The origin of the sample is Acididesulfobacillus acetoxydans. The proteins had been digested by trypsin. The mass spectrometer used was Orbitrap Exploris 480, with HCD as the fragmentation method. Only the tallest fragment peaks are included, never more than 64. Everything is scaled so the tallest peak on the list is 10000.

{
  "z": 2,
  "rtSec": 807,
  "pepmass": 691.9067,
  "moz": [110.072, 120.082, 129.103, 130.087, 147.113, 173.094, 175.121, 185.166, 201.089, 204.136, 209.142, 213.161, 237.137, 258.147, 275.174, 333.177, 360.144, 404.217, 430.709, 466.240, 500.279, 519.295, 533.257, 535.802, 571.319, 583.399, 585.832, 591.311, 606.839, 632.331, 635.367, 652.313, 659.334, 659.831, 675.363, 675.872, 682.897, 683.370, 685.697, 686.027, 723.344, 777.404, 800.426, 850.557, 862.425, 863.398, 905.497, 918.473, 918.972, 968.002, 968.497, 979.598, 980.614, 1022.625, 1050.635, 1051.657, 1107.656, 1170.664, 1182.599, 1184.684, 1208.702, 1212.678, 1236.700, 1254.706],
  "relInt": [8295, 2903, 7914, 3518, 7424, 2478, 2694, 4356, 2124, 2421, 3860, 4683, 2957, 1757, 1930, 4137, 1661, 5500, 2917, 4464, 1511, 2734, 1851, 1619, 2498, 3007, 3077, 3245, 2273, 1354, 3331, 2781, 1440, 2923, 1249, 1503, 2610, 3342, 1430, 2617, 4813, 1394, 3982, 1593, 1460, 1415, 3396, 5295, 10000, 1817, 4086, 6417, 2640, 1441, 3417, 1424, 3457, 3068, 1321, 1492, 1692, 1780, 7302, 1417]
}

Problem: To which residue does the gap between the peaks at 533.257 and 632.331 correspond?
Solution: The match is valine (V): gap 99.074, residue mass 99.068.

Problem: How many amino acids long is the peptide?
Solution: Length: 13 residues.

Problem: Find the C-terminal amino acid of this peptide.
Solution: The residue is lysine (K).

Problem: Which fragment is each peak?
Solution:
  147.113 y1 +K
  333.177 y3 +GE
  404.217 y4 +A
  533.257 y5 +E
  632.331 y6 +V
  800.426 y8 +PA
  1170.664 y11 +LTR
  585.832 y11++
  635.367 y12++ +V
  213.161 b2 +IV
  583.399 b5 +LTR
  850.557 b8 +PAV
  979.598 b9 +E
  1050.635 b10 +A
  1107.656 b11 +G
  1236.700 b12 +E
  129.103 y1-H2O
  130.087 y1-NH3
  258.147 y2-H2O
  185.166 a2
  1208.702 a12
  682.897 precursor-H2O++

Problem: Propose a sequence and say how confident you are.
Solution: IVLTRPAVEAGEK
Chance of being right: 99%